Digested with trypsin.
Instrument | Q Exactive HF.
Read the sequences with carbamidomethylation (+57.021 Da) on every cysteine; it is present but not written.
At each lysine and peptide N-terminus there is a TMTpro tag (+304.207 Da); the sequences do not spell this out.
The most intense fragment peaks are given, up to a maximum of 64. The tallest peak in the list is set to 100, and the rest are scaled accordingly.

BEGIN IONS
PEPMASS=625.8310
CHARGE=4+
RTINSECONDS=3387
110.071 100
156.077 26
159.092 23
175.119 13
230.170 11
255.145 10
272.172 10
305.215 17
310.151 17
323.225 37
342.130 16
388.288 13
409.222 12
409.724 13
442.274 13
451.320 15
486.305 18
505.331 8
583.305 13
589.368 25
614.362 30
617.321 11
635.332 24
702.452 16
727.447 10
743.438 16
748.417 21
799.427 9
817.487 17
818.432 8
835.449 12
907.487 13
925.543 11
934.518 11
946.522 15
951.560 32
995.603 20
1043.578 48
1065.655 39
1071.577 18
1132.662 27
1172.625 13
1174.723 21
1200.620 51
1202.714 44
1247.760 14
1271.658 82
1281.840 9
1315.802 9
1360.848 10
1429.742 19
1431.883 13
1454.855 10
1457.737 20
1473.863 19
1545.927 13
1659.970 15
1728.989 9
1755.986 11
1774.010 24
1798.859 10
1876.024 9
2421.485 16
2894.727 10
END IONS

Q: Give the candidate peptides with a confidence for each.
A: HVAQHGHEAWPEDLLSLTR - very high, 99%

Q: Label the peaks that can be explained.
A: 110.071 (Imm-H); 159.092 (Imm-W); 175.119 (y1); 305.215 (cleaved tag); 342.130 (internal PED); 442.274 (b1); 589.368 (y5); 702.452 (y6); 934.518 (b6); 946.522 (y8); 1043.578 (y9); 1071.577 (b7); 1172.625 (a8); 1200.620 (b8); 1271.658 (b9); 1429.742 (y12); 1457.737 (b10); 1798.859 (b13)